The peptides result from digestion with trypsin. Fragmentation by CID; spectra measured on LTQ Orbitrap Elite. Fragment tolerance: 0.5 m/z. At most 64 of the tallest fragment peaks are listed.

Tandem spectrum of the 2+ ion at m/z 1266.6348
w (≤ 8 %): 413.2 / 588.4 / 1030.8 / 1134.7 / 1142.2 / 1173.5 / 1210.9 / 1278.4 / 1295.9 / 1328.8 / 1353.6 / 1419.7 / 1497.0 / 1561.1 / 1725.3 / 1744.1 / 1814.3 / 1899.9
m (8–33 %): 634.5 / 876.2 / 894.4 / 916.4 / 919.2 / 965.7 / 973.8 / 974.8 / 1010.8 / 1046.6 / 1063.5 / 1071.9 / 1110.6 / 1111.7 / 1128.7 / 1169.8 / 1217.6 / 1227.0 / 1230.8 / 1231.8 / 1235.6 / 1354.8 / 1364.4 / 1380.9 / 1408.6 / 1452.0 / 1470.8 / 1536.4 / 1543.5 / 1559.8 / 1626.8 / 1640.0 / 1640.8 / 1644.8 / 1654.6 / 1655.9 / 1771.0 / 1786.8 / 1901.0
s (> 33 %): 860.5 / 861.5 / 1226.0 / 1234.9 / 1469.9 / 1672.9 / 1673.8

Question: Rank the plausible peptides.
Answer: EFNLQNM(ox)GLPDFHIPENLFLK - almost certain, 99%

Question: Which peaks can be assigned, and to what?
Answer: 634.5 = y_5; 860.5 = y_7; 861.5 = y_7+i; 894.4 = y_15^2; 973.8 = y_8; 1046.6 = b_9-17; 1063.5 = b_9; 1071.9 = y_18^2; 1110.6 = y_9; 1354.8 = y_11-18; 1452.0 = y_12-18; 1469.9 = y_12; 1470.8 = y_12+i; 1559.8 = b_13; 1640.0 = y_14; 1640.8 = y_14+i; 1644.8 = a_14; 1655.9 = b_14-17; 1672.9 = b_14; 1673.8 = b_14+i; 1786.8 = y_15

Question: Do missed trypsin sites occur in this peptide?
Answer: No missed cleavages.